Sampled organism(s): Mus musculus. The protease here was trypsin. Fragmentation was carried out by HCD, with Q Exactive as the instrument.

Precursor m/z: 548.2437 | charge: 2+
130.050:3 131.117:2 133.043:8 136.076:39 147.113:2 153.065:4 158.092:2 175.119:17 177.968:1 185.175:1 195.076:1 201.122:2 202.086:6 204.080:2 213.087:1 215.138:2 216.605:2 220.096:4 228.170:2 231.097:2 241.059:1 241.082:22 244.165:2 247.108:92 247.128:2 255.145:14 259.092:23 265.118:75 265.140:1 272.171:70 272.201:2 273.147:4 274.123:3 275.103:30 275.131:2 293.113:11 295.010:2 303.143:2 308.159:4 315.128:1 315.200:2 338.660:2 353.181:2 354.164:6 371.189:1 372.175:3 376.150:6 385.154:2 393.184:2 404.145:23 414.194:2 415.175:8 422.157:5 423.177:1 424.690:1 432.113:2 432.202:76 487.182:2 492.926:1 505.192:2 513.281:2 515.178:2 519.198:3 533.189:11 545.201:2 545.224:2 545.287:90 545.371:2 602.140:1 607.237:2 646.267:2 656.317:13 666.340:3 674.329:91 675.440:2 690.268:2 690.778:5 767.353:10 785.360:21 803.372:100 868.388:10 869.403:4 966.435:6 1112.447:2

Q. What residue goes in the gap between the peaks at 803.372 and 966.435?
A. That is a gap of 163.063, so it matches tyrosine (Y) (residue mass 163.063).

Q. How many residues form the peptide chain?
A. It contains 8 residues.

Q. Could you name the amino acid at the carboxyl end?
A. Arginine, i.e. R.

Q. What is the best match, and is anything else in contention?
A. EYEELC[+57.0215]PR 99%

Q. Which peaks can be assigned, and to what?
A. {"803.372": "y6", "674.329": "y5", "545.287": "y4", "432.202": "y3", "265.118": "a2", "272.171": "y2", "136.076": "immonium Y", "275.103": "b2-H2O", "259.092": "int EE", "404.145": "b3-H2O", "241.082": "int EE-H2O", "785.360": "y6-H2O", "175.119": "y1", "255.145": "y2-NH3", "656.317": "y5-H2O", "293.113": "b2", "533.189": "b4-H2O", "133.043": "immonium C(cam)", "415.175": "y3-NH3", "966.435": "y7", "354.164": "int EEL-H2O", "422.157": "b3", "273.147": "y4²⁺", "274.123": "int LC[+57.0215]", "372.175": "int EEL", "231.097": "int EE-CO", "158.092": "y1-NH3", "414.194": "y3-H2O", "393.184": "y6-H2O²⁺", "646.267": "b5-H2O"}

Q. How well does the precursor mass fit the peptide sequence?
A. By calculation the m/z is 548.2424, which means an error of +2.4 ppm.

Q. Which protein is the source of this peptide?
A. Fibrillin-1 (Fbn1, Q61554), residues 1005 to 1012.

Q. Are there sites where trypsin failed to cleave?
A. No.